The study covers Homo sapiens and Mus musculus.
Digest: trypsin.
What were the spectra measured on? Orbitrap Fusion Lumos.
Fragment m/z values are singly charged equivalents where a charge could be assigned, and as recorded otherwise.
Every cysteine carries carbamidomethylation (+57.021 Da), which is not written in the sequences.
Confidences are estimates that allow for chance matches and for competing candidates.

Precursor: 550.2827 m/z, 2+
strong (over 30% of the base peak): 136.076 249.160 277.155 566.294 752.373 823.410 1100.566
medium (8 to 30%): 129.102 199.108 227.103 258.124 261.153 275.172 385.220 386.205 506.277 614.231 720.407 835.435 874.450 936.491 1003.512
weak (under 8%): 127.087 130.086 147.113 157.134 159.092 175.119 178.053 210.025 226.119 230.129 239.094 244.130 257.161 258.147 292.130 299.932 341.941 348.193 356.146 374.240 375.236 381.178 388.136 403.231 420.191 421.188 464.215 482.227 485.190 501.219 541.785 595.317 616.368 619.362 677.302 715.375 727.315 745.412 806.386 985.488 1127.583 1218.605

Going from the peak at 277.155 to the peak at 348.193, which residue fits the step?
Gap of 71.038 observed, consistent with residue mass 71.037 for alanine (A).

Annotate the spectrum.
y1-18 (129.102); y1-17 (130.086); Y immonium (136.076); y1 (147.113); W immonium (159.092); int AW-28 (230.129); a2 (249.160); y2-18 (257.161); int AW (258.124); y2-17 (258.147); y2 (275.172); b2 (277.155); int YQ (292.130); b3 (348.193); y3-18 (385.220); y3-17 (386.205); y3 (403.231); int YQQ (420.191); int AWY (421.188); y4 (566.294); y5 (752.373); y6-17 (806.386); y6 (823.410); y7 (936.491)

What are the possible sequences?
YLAWYQQK
Assignment confidence: 99%